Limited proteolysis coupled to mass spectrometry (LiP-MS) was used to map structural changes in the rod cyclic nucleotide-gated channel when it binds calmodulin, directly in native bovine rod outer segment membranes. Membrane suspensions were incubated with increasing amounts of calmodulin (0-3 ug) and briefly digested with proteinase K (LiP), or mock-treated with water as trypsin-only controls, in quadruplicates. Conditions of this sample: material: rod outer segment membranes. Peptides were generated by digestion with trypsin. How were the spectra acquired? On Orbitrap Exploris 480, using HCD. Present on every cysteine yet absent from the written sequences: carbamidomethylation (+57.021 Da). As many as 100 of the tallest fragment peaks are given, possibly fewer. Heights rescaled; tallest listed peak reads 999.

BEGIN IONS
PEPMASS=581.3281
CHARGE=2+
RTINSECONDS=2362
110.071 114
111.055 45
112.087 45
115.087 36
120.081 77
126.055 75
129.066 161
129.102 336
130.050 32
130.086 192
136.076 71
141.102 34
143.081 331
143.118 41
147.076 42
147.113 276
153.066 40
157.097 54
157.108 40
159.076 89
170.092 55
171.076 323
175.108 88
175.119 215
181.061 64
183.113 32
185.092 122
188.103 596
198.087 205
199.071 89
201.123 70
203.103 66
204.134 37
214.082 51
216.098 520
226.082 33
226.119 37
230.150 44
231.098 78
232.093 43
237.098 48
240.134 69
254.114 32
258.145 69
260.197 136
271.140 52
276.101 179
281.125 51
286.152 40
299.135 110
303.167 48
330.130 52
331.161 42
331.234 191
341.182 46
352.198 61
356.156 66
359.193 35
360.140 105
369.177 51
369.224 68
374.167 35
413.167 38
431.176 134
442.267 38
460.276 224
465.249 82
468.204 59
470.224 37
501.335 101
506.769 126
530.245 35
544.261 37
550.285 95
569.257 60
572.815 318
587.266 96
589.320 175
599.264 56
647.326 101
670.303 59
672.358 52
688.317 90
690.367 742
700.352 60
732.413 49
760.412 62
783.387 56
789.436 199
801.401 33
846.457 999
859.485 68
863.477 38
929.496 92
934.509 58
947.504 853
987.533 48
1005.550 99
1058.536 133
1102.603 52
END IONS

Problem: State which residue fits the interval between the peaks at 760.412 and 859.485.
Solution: Peak-to-peak difference 99.073; matches valine (V), residue mass 99.068.

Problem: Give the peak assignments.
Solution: 112.087 -> imm(R-NH3) | 136.076 -> imm(Y) | 157.108 -> y1-H2O | 175.119 -> y1 | 286.152 -> y2-NH3 | 572.815 -> p-NH3 2+ | 647.326 -> b6 | 732.413 -> a7 | 760.412 -> b7 | 846.457 -> y7-NH3 | 859.485 -> b8 | 863.477 -> y7 | 934.509 -> y8 | 987.533 -> b9 | 1005.550 -> y9

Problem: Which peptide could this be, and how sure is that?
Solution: RAAAYNLVQR [99%]
Further peaks fit a co-eluting peptide: NTTGVTEEALK, 2+, precursor 581.80. Ions: 147.113 -> y1 | 216.098 -> b2 | 260.197 -> y2 | 331.234 -> y3 | 374.167 -> b4 | 460.276 -> y4 | 589.320 -> y5 | 690.367 -> y6 | 789.436 -> y7 | 947.504 -> y9